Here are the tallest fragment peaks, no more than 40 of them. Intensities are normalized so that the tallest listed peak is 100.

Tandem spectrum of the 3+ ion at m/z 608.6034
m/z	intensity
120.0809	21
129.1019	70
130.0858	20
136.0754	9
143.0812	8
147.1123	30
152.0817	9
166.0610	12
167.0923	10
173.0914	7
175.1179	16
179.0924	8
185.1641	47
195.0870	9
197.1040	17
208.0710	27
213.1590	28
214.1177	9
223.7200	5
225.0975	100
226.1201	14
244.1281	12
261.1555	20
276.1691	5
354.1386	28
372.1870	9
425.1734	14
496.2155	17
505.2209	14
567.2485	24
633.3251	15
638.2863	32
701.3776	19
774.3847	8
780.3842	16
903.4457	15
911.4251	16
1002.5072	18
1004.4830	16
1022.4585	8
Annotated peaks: y1 +K at 147.11, y2 +N at 261.16, y4 +DE at 505.22, y5 +K at 633.33, y6 +F at 780.38, y7 +M at 911.43, b2 +SH at 225.10, b3 +E at 354.14, b4 +A at 425.17, b5 +A at 496.22, b6 +A at 567.25, b7 +A at 638.29, y1-H2O at 129.10, y1-NH3 at 130.09, y2-NH3 at 244.13, y3-H2O at 372.19, y8-NH3 at 1022.46, a2 at 197.10, internal-AA at 143.08, internal-AAA at 214.12, internal-FK at 276.17, immonium F at 120.08
Peptide: SHEAAAAM(+15.99)QMFKDENK
Confidence: firm, 99%
Competing matches: -
Mods: oxidation on M8
Molecular formula: C75H118N22O27S2
Intensity explained: 65%
Backbone bonds with an ion: 12 of 15
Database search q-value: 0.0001
Source protein: Synaptonemal complex central element protein 1 (Syce1, Q9D495)
Residues: 235-250
Protein's organism: Mus musculus
Observed mass: 1822.788 Da
Order taken from the database: S1-H2, M8-Q9, D13-E14

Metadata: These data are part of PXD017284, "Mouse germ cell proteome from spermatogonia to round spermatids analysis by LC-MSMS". The sample derives from Mus musculus. Lysis in urea/thiourea/SDS buffer, DTT reduction, IAM alkylation, trypsin digestion; high-pH reversed-phase fractionation into five fractions; Ultimate 3000 nanoLC with Q Exactive HF data-dependent MS/MS. The sample: material: male germ cells; fraction: fraction 2. Digestion: trypsin. Data were collected with HCD fragmentation on Q Exactive HF.